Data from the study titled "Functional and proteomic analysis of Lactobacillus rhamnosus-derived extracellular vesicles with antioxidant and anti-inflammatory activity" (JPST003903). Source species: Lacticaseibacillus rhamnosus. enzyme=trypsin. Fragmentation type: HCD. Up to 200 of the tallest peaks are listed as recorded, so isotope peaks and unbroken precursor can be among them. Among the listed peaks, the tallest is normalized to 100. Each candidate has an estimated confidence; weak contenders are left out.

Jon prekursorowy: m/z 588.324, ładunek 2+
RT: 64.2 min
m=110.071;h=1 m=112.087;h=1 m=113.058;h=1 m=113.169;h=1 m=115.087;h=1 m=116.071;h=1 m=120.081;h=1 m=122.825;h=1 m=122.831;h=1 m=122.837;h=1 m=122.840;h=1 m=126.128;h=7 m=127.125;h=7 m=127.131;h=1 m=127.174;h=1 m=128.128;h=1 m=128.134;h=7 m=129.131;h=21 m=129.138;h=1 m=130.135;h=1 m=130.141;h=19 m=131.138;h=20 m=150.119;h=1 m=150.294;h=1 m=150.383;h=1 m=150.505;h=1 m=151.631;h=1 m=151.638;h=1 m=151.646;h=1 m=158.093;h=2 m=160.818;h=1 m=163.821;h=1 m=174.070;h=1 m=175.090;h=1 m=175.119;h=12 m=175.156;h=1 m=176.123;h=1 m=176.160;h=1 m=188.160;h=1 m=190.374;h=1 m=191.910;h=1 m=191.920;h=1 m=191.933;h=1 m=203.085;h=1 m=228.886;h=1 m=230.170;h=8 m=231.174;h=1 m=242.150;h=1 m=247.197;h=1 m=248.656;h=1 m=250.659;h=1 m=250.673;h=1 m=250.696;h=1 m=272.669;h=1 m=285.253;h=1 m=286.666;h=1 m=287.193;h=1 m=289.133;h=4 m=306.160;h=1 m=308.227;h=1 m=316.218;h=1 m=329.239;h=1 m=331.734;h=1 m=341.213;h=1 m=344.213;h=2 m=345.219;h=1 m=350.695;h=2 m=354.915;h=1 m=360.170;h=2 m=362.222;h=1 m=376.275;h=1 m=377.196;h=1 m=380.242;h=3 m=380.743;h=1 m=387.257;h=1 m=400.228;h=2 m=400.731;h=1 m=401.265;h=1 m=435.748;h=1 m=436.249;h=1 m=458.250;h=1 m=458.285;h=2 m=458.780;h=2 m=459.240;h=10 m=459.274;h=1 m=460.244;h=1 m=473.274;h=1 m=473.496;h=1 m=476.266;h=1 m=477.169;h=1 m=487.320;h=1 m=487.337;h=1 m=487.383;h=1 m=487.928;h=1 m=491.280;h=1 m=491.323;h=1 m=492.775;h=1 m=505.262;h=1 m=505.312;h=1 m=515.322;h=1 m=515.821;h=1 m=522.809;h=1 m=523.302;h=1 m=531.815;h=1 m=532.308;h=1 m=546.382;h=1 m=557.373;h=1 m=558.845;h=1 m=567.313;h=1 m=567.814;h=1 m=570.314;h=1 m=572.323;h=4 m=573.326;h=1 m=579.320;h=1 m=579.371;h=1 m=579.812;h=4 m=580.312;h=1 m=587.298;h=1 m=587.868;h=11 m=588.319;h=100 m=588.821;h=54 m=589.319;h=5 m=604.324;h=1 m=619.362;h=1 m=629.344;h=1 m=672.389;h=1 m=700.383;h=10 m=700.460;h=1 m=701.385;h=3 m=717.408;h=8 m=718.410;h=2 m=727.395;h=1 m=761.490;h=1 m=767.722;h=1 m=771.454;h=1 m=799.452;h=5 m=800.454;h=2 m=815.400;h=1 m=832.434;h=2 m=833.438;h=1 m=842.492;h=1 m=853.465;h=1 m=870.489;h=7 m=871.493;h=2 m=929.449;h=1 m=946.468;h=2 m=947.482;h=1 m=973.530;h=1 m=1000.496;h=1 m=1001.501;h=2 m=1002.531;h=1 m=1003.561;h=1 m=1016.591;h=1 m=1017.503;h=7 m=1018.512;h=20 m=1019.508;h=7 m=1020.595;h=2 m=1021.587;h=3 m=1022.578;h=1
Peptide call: (tmt)-NDLQVAMR, 0.99
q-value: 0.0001 | Protein: DUF1149 domain-containing protein (BWR10_04110, A0A0E3CQS5) | Position in protein: 26-33 | Species: Lacticaseibacillus rhamnosus | Neutral mass: 1174.633 Da
Marked peaks: Imm-R-NH3 = 112.087 | reporter ion = 126.128 | reporter ion = 127.125 | reporter ion = 127.131 | reporter ion = 128.128 | reporter ion = 128.134 | reporter ion = 129.131 | reporter ion = 129.138 | reporter ion = 130.135 | reporter ion = 130.141 | reporter ion = 131.138 | y1-NH3+ = 158.093 | int AM-CO = 175.090 | y1+ = 175.119 | y1+ 13C = 176.123 | int AM = 203.085 | whole tag = 230.170 | whole tag 13C = 231.174 | int LQ = 242.150 | y2-NH3+ = 289.133 | y2+ = 306.160 | a1+ = 316.218 | b1+ = 344.213 | b1+ 13C = 345.219 | y6-NH3++ = 350.695 | y3-NH3+ = 360.170 | y3+ = 377.196 | b2+ = 459.240 | b2+ 13C = 460.244 | y4+ = 476.266 | b3+ = 572.323 | b3+ 13C = 573.326 | prec-H2O++ = 579.320 | prec-NH3++ = 579.812 | prec-NH3++ 13C = 580.312 | y5+ = 604.324 | a4+ = 672.389 | b4+ = 700.383 | b4+ 13C = 701.385 | y6+ = 717.408 | y6+ 13C = 718.410 | a5+ = 771.454 | b5+ = 799.452 | b5+ 13C = 800.454 | y7+ = 832.434 | y7+ 13C = 833.438 | a6+ = 842.492 | b6-NH3+ = 853.465 | b6+ = 870.489 | b6+ 13C = 871.493